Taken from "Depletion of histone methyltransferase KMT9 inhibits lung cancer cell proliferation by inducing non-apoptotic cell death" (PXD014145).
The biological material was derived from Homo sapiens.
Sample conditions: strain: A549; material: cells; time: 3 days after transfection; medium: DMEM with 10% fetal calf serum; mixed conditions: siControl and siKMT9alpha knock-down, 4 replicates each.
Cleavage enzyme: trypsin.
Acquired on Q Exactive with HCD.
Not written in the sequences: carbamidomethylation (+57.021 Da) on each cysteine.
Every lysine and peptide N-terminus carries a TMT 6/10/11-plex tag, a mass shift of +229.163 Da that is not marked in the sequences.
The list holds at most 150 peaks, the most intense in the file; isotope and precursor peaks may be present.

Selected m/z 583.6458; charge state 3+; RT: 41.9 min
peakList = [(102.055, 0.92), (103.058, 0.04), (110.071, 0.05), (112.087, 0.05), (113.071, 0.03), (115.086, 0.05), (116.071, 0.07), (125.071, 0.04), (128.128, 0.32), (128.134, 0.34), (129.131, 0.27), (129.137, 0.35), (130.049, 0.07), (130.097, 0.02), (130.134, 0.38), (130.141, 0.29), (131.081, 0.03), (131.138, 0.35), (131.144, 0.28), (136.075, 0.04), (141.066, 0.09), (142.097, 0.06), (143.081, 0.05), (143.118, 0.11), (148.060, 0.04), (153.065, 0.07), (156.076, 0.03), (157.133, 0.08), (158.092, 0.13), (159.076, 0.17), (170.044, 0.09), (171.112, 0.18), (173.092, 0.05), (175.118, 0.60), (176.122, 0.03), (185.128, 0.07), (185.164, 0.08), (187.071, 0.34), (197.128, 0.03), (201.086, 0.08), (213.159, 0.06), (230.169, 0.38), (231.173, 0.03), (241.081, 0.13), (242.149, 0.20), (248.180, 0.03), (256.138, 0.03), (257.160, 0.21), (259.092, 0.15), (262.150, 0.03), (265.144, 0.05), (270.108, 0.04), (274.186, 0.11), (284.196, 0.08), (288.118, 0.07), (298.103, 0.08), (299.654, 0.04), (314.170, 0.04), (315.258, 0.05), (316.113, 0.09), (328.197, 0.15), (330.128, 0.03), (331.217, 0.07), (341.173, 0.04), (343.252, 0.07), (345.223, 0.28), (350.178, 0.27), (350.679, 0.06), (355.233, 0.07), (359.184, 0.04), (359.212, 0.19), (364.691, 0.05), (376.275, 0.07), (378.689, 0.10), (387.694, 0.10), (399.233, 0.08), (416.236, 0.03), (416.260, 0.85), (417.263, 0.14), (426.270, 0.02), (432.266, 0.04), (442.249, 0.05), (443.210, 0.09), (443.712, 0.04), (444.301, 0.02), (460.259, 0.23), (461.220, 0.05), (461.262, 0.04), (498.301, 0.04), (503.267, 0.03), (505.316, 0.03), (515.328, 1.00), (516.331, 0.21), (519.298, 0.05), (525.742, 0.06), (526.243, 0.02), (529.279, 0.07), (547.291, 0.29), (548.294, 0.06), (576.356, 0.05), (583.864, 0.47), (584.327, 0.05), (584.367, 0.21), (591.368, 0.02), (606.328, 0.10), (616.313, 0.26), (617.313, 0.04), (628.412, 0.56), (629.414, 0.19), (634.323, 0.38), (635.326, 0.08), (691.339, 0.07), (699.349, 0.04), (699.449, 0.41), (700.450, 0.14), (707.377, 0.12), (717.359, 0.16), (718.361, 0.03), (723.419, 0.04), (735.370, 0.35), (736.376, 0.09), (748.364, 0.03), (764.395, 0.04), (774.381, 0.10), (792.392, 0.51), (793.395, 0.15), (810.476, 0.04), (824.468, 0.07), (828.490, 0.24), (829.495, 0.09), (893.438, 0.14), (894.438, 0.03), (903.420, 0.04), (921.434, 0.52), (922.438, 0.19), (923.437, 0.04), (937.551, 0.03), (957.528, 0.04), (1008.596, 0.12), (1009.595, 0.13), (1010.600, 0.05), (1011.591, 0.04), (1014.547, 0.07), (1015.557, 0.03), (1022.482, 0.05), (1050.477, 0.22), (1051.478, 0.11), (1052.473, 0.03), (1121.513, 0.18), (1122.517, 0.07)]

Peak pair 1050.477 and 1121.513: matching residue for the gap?
Here the gap is 71.036, a match for alanine (A) with its residue mass of 71.037.

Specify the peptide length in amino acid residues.
The peptide is 15 residues long.

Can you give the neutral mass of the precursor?
Mass (neutral) 1747.916 Da, computed as (m/z − 1.00728) × 3.

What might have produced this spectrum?
ETSSTGEEALVAAVR
Estimated confidence: firm

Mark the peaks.
515.33,y5
102.06,imm E
416.26,y4
175.12,y1
628.41,y6
921.43,b7
792.39,b6
699.45,y7
230.17,whole tag
130.13,tag reporter
634.32,b4
131.14,tag reporter
735.37,b5
129.14,tag reporter
128.13,tag reporter
187.07,int GE
128.13,tag reporter
547.29,b3
130.14,tag reporter
131.14,tag reporter
345.22,y3
129.13,tag reporter
616.31,b4-18
828.49,y8
460.26,b2
1050.48,b8
516.33,y5 13C
257.16,y2-17
242.15,int VAA
922.44,b7 13C
629.41,y6 13C
359.21,b1
1121.51,b9
171.11,int VA
159.08,int TG
717.36,b5-18
328.20,y3-17
793.40,b6 13C
259.09,int EE
893.44,a7
700.45,y7 13C
417.26,y4 13C
158.09,y1-17
241.08,int EE-18
707.38,a5
1051.48,b8 13C
274.19,y2
143.12,int VA-28
606.33,a4
774.38,b6-18
829.50,y8 13C
316.11,int GEE
443.21,int EEAL
736.38,b5 13C
141.07,int TG-18
284.20,int ALV
201.09,int EA
157.13,int AL-28
399.23,y4-17
635.33,b4 13C
185.16,int LV-28
298.10,int GEE-18
529.28,b3-18
288.12,int TGE
1014.55,y10
1122.52,b9 13C
355.23,int ALVA
185.13,int AL
331.22,a1
213.16,int LV
548.29,b3 13C
1022.48,a8
519.30,a3
173.09,int EA-28
115.09,int AA-28
112.09,imm R-17
442.25,b2-18
143.08,int AA
103.06,imm E 13C
810.48,y8-18
617.31,b4-18 13C
498.30,y5-17
957.53,y9
432.27,a2
270.11,int TGE-18
461.26,b2 13C
314.17,int EAL
903.42,b7-18
764.40,a6
923.44,b7 13C2
330.13,int EEA
176.12,y1 13C
131.08,int TG-28
894.44,a7 13C
718.36,b5-18 13C
231.17,whole tag 13C
1052.47,b8 13C2
1015.56,y10 13C

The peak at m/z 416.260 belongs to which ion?
m/z 416.260 is labelled y4, which refers to the last 4 residues (AAVR), charge 1+.

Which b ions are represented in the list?
b1, b2, b3, b4, b5, b6, b7, b8 and b9.

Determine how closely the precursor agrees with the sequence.
Against the calculated m/z of 583.6458, the error is 0.0 ppm.

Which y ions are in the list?
y1, y2, y3, y4, y5, y6, y7, y8, y9 and y10.